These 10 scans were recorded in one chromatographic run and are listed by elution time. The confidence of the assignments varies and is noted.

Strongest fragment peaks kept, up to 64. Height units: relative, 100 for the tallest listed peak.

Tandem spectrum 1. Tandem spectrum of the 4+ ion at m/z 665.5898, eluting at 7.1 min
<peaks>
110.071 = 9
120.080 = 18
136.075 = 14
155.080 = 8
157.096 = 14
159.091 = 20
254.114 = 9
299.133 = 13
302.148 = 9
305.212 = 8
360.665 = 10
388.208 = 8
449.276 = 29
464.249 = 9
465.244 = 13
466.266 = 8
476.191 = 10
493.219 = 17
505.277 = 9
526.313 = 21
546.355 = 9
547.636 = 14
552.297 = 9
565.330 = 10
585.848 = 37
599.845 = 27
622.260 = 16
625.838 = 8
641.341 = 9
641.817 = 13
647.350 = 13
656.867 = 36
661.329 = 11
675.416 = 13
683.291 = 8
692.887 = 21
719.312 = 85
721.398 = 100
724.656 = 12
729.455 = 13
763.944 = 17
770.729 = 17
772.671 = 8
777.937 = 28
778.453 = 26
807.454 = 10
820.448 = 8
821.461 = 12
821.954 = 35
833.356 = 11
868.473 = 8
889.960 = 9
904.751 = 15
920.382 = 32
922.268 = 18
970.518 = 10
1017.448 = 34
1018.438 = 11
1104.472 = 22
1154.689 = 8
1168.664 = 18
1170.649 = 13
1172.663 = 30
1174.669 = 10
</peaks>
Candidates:
1. (+304.21)-C(+57.02)K(+304.21)PGFWGLSPSNPEGC(+57.02)TR as its M+1 isotope, very high, 99%
Modified residues: a TMTpro tag on the N-terminus, carbamidomethylation on C1, a TMTpro tag on K2 and carbamidomethylation on C16; Monoisotopic mass: 2657.3340 Da
Marked peaks: 120.080 is immonium F; 155.080 is PG internal; 159.091 is immonium W; 299.133 is PSN internal; 302.148 is PGF internal; 305.212 is cleaved tag; 449.276 is b2^2+; 465.244 is b1; 476.191 is y4-NH3; 493.219 is y4; 526.313 is b4^2+; 599.845 is b5^2+; 622.260 is y5; 692.887 is b6^2+; 719.312 is y6; 721.398 is b7^2+; 777.937 is b8^2+; 821.461 is b9^2+; 833.356 is y7; 920.382 is y8; 970.518 is b12^2+; 1017.448 is y9; 1104.472 is y10

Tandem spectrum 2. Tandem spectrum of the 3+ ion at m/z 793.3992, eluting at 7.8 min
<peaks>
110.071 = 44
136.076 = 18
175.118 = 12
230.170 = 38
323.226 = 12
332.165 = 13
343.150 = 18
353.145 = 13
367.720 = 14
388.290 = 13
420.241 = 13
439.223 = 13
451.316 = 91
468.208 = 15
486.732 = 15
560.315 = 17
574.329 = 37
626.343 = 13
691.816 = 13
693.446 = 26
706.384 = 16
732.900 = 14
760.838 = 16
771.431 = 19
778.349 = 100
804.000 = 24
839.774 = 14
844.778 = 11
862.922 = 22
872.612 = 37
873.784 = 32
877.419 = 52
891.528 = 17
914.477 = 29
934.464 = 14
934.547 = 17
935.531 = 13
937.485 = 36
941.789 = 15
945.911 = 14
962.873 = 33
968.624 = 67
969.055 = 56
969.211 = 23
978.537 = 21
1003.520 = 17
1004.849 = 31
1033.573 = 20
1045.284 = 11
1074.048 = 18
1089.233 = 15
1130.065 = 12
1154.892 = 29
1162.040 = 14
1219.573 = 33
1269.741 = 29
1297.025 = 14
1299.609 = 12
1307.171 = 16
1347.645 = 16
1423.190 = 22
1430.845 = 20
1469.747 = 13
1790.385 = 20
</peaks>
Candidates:
1. (+304.21)-DNEN(+0.98)VVNEYSSELEK(+304.21), low, 60%
2. (+304.21)-DN(+0.98)ENVVNEYSSELEK(+304.21), very low, 5%
Marked peaks (best match): 136.076 is immonium Y; 420.241 is b1; 451.316 is y1; 693.446 is y3; 778.349 is b4; 877.419 is b5; 978.537 is y6-H2O; 1219.573 is b8

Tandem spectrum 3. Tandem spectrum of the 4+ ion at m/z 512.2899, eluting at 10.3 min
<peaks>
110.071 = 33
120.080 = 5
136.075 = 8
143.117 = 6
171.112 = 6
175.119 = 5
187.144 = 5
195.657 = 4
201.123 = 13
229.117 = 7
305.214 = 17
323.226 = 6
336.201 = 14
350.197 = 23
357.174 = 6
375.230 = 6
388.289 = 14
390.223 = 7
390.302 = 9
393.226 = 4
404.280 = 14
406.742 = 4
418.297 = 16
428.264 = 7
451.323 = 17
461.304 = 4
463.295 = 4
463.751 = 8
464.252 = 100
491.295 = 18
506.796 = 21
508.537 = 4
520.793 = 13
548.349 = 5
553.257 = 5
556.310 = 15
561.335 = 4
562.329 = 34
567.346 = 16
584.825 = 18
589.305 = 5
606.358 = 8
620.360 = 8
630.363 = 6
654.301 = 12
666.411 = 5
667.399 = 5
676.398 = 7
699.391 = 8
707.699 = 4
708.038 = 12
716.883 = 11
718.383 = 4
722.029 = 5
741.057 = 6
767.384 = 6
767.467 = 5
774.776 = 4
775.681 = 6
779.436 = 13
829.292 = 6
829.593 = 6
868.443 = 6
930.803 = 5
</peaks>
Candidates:
1. (+304.21)-WAHLDIAGVMT(-18.01)NK(+304.21), moderate, 70%
Marked peaks: 110.071 is immonium H; 201.123 is LD-CO internal; 229.117 is LD internal; 305.214 is cleaved tag; 350.197 is b3^2+; 357.174 is DIAG internal; 390.223 is y4^2+; 406.742 is b4^2+; 451.323 is y1; 463.295 is a1; 464.252 is b5^2+; 491.295 is b1; 520.793 is b6^2+; 556.310 is b7^2+; 562.329 is b2; 584.825 is b8^2+; 699.391 is b3; 779.436 is y4

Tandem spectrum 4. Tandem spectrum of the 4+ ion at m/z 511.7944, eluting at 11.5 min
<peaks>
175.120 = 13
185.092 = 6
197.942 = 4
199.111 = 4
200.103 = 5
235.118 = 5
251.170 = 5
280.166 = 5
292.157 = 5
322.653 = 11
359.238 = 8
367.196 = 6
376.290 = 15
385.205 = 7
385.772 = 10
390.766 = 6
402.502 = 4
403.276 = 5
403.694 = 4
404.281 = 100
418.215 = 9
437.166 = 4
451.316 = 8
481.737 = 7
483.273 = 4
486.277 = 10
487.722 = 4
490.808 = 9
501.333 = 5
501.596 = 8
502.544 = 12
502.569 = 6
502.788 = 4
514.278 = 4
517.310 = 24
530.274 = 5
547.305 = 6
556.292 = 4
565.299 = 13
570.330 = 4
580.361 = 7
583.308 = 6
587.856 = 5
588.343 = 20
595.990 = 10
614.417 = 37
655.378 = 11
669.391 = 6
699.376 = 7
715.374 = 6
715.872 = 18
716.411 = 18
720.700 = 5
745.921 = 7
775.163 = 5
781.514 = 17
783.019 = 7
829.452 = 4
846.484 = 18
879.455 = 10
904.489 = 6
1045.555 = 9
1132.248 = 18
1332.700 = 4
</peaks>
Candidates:
1. (+304.21)-VPLPSLSPTMQAGTIAR as its M+1 isotope, very high, 99%
Modified residues: a TMTpro tag on the N-terminus; Monoisotopic mass: 2042.1519 Da
Marked peaks: 175.120 is y1; 185.092 is PS internal; 200.103 is QA internal; 359.238 is y3; 376.290 is a1; 385.205 is PSLS internal; 404.281 is b1; 501.333 is b2; 517.310 is y5; 570.330 is y6-H2O; 583.308 is PSLSPT internal; 588.343 is y6; 614.417 is b3; 699.376 is y7-NH3; 715.374 is y14^2+; 715.872 is y14^2+ isotope; 716.411 is y7; 1045.555 is y10; 1332.700 is y13

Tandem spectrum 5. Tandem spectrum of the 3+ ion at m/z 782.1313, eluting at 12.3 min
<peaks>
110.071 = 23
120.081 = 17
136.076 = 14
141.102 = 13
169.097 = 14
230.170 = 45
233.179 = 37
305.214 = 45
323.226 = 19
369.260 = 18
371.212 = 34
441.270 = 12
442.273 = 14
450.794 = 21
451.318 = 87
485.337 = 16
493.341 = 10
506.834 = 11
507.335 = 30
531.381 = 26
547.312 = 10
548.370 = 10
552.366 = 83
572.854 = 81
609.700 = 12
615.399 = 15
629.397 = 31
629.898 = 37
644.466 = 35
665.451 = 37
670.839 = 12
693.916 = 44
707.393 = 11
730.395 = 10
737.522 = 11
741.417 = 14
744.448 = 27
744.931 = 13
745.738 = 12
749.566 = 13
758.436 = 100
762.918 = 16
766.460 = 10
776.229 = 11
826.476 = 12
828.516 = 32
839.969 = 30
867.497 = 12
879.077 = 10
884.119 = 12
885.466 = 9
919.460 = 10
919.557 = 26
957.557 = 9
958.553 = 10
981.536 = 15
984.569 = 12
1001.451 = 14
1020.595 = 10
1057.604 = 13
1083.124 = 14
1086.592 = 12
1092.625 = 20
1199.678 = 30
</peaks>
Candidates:
1. (+304.21)-K(+304.21)YLMIEEYLTK(+304.21) as its M+1 isotope, very high, 99%
Modified residues: a TMTpro tag on the N-terminus, a TMTpro tag on K1 and a TMTpro tag on K11; Monoisotopic mass: 2342.3741 Da
Marked peaks: 136.076 is immonium Y; 305.214 is cleaved tag; 369.260 is b1^2+; 442.273 is b2-NH3^2+; 450.794 is b2^2+; 451.318 is y1; 507.335 is b3^2+; 552.366 is y2; 572.854 is b4^2+; 629.397 is b5^2+; 629.898 is b5^2+ isotope; 665.451 is y3; 693.916 is b6^2+; 737.522 is b1; 758.436 is b7^2+; 828.516 is y4; 839.969 is b8^2+; 957.557 is y5; 958.553 is y5 isotope; 1086.592 is y6; 1199.678 is y7

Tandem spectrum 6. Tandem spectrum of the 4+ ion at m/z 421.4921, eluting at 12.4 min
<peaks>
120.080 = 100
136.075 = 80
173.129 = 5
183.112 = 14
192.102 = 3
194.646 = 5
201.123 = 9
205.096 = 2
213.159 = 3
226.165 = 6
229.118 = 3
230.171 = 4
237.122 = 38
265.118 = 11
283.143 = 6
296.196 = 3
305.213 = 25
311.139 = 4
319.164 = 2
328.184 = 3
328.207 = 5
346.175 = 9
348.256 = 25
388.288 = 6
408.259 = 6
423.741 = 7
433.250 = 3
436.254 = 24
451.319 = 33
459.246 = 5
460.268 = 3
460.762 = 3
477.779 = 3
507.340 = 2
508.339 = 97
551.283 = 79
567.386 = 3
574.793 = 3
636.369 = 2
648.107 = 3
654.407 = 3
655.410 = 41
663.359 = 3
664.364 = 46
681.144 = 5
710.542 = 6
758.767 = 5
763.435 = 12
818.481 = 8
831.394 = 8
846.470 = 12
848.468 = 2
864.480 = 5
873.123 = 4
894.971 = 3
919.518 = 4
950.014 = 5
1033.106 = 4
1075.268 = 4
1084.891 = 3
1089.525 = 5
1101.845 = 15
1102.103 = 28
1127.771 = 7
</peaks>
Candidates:
1. (+304.21)-MDLVTYFGK(+304.21) as its M+1 isotope, very high, 99%
Modified residues: a TMTpro tag on the N-terminus and a TMTpro tag on K9; Monoisotopic mass: 1680.9406 Da
Marked peaks: 120.080 is immonium F; 136.075 is immonium Y; 173.129 is VT-CO internal; 183.112 is VT-H2O internal; 201.123 is VT internal; 205.096 is FG internal; 213.159 is LV internal; 226.165 is y1^2+; 229.118 is DL internal; 237.122 is TY-CO internal; 265.118 is TY internal; 283.143 is YF-CO internal; 305.213 is cleaved tag; 311.139 is YF internal; 328.184 is DLV internal; 328.207 is y3^2+; 408.259 is a1; 436.254 is b1; 451.319 is y1; 460.268 is y5^2+; 508.339 is y2; 551.283 is b2; 636.369 is a3; 655.410 is y3; 664.364 is b3; 763.435 is b4; 818.481 is y4; 846.470 is b5-H2O; 864.480 is b5; 919.518 is y5

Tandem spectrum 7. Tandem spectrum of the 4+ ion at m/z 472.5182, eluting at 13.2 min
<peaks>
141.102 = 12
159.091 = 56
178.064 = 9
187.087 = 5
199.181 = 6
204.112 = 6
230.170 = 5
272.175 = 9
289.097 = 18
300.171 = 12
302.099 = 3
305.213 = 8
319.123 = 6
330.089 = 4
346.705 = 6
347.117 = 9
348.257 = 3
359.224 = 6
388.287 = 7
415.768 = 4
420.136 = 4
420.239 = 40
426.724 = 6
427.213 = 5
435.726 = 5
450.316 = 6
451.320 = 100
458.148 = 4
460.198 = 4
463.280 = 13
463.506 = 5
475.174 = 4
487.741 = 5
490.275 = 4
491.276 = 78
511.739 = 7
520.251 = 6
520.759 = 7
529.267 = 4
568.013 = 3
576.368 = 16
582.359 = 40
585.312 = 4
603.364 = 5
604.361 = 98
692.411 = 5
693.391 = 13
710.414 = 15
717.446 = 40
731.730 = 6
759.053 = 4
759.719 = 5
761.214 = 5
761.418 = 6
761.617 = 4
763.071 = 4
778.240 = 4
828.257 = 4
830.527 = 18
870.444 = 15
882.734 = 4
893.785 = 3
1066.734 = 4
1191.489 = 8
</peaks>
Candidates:
1. (+304.21)-DALLLWC(+57.02)QMK(+304.21) as its M+1 isotope, very high, 99%
Modified residues: a TMTpro tag on the N-terminus, carbamidomethylation on C7 and a TMTpro tag on K10; Monoisotopic mass: 1885.0451 Da
Marked peaks: 159.091 is immonium W; 272.175 is LW-CO internal; 289.097 is C(+57.02)Q internal; 300.171 is LW internal; 305.213 is cleaved tag; 319.123 is WC(+57.02)-CO internal; 347.117 is WC(+57.02) internal; 420.136 is C(+57.02)QM internal; 420.239 is b1; 427.213 is y4-NH3^2+; 435.726 is y4^2+; 451.320 is y1; 460.198 is LWC(+57.02) internal; 463.280 is a2; 475.174 is WC(+57.02)Q internal; 491.276 is b2; 520.251 is y5-NH3^2+; 576.368 is a3; 582.359 is y2; 585.312 is y6^2+; 604.361 is b3; 693.391 is y3-NH3; 710.414 is y3; 717.446 is b4; 830.527 is b5; 870.444 is y4

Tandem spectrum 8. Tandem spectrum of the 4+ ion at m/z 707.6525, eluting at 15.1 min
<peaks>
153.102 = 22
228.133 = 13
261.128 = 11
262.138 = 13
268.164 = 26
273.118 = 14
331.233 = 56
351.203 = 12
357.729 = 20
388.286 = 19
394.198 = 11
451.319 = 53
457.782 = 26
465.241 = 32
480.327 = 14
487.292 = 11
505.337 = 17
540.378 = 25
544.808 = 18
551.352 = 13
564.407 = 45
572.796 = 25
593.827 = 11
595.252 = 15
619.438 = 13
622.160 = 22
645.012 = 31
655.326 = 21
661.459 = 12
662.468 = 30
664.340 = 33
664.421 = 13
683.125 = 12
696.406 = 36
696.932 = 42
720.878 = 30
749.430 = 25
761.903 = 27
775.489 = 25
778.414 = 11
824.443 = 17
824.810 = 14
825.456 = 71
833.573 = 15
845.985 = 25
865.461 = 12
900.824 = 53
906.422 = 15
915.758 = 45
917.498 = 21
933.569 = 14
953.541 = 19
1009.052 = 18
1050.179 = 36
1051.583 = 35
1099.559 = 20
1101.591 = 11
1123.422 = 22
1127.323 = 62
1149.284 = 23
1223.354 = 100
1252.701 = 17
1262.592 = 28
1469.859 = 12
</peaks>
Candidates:
1. (+304.21)-VTFN(+0.98)GLNQM(+15.99)IVIELGTNPLK(+304.21) as its M+1 isotope, low, 45%
Marked peaks: 331.233 is y3^2+; 451.319 is y1; 505.337 is b2; 564.407 is y2; 661.459 is y3; 662.468 is y3 isotope; 749.430 is b4-H2O; 775.489 is y4; 824.443 is b5; 933.569 is y6; 1051.583 is b7

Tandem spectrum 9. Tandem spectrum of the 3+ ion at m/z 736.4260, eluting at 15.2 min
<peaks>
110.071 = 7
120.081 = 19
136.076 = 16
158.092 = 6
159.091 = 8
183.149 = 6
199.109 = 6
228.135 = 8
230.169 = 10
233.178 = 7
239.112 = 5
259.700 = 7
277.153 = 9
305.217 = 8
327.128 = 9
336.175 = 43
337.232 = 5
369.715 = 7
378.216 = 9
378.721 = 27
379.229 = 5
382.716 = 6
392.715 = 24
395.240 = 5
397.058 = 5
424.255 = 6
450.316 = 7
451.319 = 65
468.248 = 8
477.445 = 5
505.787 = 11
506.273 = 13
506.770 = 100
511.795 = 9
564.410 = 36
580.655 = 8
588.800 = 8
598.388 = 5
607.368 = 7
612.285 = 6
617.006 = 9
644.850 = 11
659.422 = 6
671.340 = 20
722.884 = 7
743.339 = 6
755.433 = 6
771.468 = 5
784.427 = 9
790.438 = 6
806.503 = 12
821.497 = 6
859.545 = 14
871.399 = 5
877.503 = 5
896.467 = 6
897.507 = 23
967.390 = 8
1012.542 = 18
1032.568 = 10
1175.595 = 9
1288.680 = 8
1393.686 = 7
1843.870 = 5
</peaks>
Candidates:
1. (+304.21)-HGGDIIDYLLNQLK(+304.21), very high, 99%
Modified residues: a TMTpro tag on the N-terminus and a TMTpro tag on K14; Monoisotopic mass: 2206.2607 Da; Precursor error: -2.0 ppm
Marked peaks: 110.071 is immonium H; 136.076 is immonium Y; 228.135 is LN internal; 277.153 is YL internal; 336.175 is b4^2+; 392.715 is b5^2+; 395.240 is y4-NH3^2+; 451.319 is y1; 506.770 is b7^2+; 644.850 is b9^2+; 671.340 is b4; 784.427 is b5; 806.503 is y4; 897.507 is b6; 1012.542 is b7; 1175.595 is b8; 1288.680 is b9

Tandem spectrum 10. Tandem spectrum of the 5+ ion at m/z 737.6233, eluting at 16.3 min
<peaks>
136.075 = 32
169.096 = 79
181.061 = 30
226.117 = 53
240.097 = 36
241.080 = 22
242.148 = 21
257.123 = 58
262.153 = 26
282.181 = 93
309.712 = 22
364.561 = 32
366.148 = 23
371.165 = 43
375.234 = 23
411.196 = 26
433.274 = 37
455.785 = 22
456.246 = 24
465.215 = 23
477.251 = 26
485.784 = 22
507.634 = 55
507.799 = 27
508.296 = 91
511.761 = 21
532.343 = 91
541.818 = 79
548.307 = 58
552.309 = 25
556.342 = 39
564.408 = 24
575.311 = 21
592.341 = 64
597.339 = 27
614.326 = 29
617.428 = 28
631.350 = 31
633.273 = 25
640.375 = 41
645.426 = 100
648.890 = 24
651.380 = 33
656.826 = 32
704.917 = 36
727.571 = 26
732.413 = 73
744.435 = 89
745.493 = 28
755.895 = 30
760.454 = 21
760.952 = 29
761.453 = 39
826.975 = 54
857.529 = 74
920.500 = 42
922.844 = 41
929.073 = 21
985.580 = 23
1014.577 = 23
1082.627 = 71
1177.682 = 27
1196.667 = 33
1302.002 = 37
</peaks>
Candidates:
1. (+304.21)-QVIQQNPALLPALLQQLGQENPQLLQQISR as its M+1 isotope, high, 90%
Modified residues: a TMTpro tag on the N-terminus; Monoisotopic mass: 3682.0855 Da
Marked peaks: 262.153 is y2; 282.181 is PAL internal; 371.165 is QQN internal; 375.234 is y3; 411.196 is QNPA internal; 433.274 is b1; 532.343 is b2; 541.818 is y9^2+; 614.326 is y5-NH3; 617.428 is a3; 631.350 is y5; 645.426 is b3; 651.380 is PALLQQ internal; 744.435 is y6; 755.895 is y13^2+; 857.529 is y7; 985.580 is y8; 1082.627 is y9; 1196.667 is y10

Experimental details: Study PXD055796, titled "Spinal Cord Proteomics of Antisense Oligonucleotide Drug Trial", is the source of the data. This one is from Homo sapiens. Sample conditions: run type: fraction series; material: spinal cord tissue; extract: high-pH reversed-phase peptide fraction; fraction: 28. Proteolytic enzyme: trypsin. Data were collected with HCD fragmentation on Orbitrap Astral.